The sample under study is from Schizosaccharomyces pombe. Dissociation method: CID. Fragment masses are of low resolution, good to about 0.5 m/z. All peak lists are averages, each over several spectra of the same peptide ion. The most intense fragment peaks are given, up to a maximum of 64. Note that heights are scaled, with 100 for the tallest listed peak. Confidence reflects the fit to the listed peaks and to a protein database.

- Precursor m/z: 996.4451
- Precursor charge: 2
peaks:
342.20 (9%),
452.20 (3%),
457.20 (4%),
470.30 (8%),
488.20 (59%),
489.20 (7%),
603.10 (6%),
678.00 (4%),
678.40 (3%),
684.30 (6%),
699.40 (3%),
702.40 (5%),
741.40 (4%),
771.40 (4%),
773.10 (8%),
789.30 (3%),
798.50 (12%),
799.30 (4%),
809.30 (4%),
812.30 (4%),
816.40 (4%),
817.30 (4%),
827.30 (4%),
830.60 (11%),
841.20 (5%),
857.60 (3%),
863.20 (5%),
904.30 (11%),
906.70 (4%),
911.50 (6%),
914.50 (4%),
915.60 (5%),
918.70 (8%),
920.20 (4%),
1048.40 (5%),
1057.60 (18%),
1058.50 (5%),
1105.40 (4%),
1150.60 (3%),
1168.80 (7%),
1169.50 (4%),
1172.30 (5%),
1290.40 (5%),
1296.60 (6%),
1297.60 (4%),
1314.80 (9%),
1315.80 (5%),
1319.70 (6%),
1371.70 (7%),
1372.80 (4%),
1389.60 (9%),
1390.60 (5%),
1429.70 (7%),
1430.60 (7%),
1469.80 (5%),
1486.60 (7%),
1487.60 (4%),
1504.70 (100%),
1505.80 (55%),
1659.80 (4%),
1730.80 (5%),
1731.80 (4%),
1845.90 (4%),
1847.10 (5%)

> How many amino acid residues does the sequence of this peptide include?
It contains 18 residues.

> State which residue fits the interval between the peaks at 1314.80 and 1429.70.
The spacing of 114.90 matches aspartate (D), whose residue mass is 115.03.

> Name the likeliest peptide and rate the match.
GQFDDDEQLGGKVDPEDK [0.99]

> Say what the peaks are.
488.20	y4
603.10	y5
702.40	y6
1057.60	y10
1314.80	y12
1429.70	y13
773.10	y14^2
1659.80	y15
904.30	y16^2
678.40	b6
1048.40	b9
1105.40	b10
1290.40	b12
1389.60	b13
1504.70	b14
1730.80	b16
1845.90	b17
470.30	y4-H2O
684.30	y6-H2O
812.30	y7-H2O
1296.60	y12-H2O
789.30	b7-H2O
1371.70	b13-H2O
1486.60	b14-H2O
830.60	y7 or y15^2
489.20	y4 M+1
1058.50	y10 M+1
1315.80	y12 M+1
1372.80	b13-H2O M+1
1390.60	b13 M+1
1430.60	y13 M+1
1505.80	b14 M+1
1731.80	b16 M+1
1847.10	b17 M+1

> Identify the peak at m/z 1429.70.
The ion at m/z 1429.70 is y13, corresponding to the last 13 residues (DEQLGGKVDPEDK), charge 1+.